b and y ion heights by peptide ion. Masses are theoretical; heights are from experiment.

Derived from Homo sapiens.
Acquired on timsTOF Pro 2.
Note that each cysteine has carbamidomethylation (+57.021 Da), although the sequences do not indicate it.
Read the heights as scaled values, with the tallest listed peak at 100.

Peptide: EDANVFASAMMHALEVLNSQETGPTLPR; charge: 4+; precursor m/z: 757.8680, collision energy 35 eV
272.172 = 40.9 y2
292.182 = 64.5 y5 2+
320.692 = 42.3 y6 2+
385.256 = 38.3 y3
529.225 = 26.2 b5
543.283 = 32.9 y10 2+
583.356 = 72.5 y5
600.304 = 65.8 y11 2+
640.378 = 100.0 y6
741.425 = 77.8 y7
744.834 = 53.0 b14 2+
747.331 = 58.4 b7
809.355 = 75.8 b15 2+
834.363 = 18.8 b8
858.890 = 42.3 b16 2+
870.468 = 23.5 y8
972.453 = 42.9 b18 2+
998.527 = 27.5 y9
1085.559 = 38.3 y10
1199.601 = 41.6 y11

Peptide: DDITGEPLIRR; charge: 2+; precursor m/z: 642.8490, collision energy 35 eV
444.304 = 100.0 y3
445.193 = 82.1 b4
557.388 = 56.0 y4
654.441 = 31.0 y5
840.505 = 25.0 y7
941.553 = 21.4 y8

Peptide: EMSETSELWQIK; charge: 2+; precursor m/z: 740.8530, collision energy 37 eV
388.255 = 100.0 y3
574.335 = 87.4 y4
687.419 = 55.8 y5
816.461 = 62.1 y6
903.493 = 74.8 y7
1004.541 = 25.3 y8
1220.616 = 48.4 y10

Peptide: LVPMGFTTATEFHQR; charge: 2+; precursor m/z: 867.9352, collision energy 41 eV
440.236 = 34.6 y3
498.274 = 79.5 b5
587.305 = 62.8 y4
645.343 = 65.4 b6
716.347 = 87.2 y5
817.395 = 88.5 y6
888.432 = 30.8 y7
989.480 = 83.3 y8
1090.528 = 57.7 y9
1237.596 = 39.7 y10
1294.617 = 96.1 y11
1295.634 = 64.1 b12
1425.658 = 29.5 y12
1522.711 = 100.0 y13

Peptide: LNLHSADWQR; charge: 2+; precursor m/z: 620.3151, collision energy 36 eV
303.178 = 61.4 y2
478.277 = 61.4 b4
489.257 = 100.0 y3
675.321 = 59.0 y5
762.353 = 85.5 y6
899.412 = 68.7 y7
937.453 = 45.8 b8

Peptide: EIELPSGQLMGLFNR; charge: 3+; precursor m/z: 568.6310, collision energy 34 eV
243.134 = 42.9 b2
369.192 = 33.3 y6 2+
372.177 = 100.0 b3
436.230 = 35.3 y3
485.261 = 66.0 b4
549.314 = 40.4 y4
582.313 = 14.7 b5
606.336 = 96.1 y5
610.316 = 67.3 y11 2+
669.345 = 38.5 b6
726.367 = 34.0 b7
737.376 = 82.0 y6
850.460 = 34.6 y7
854.425 = 34.6 b8
967.509 = 14.1 b9
1035.540 = 13.5 y9
1122.572 = 39.1 y10
1219.625 = 12.2 y11

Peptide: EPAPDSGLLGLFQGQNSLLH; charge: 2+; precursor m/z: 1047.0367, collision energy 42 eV
269.161 = 96.5 y2
469.277 = 70.6 y4
583.320 = 81.2 y5
654.273 = 67.0 b7
767.357 = 48.2 b8
768.400 = 76.5 y7
880.441 = 10.6 b9
896.458 = 94.1 y8
1043.527 = 100.0 y9
1213.632 = 50.6 y11
1326.716 = 11.8 y12
1439.801 = 81.2 y13

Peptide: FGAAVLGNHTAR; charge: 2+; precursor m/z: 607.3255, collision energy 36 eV
347.171 = 10.9 b4
446.240 = 28.3 b5
484.263 = 15.8 y4
598.306 = 24.3 y5
655.327 = 49.8 y6
768.411 = 100.0 y7
867.447 = 4.5 b9
867.480 = 12.1 y8
938.517 = 10.1 y9
1009.554 = 34.4 y10
1066.575 = 23.9 y11

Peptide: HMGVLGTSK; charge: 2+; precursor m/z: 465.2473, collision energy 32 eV
269.107 = 23.1 b2
326.128 = 48.1 b3
392.214 = 46.3 y4
425.197 = 53.7 b4
505.298 = 67.6 y5
538.281 = 56.5 b5
661.388 = 100.0 y7
792.428 = 54.6 y8

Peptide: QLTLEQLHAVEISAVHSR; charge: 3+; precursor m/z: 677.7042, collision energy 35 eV
449.741 = 52.9 y8 2+
499.275 = 38.5 y9 2+
569.315 = 25.9 y5
656.347 = 78.8 y6
659.865 = 45.4 y12 2+
723.894 = 43.7 y13 2+
769.432 = 24.7 y7
788.416 = 100.0 y14 2+
844.958 = 33.3 y15 2+
895.481 = 55.8 y16 2+
898.474 = 26.4 y8
952.023 = 49.4 y17 2+
997.543 = 45.4 y9
1068.580 = 50.0 y10
1318.723 = 5.7 y12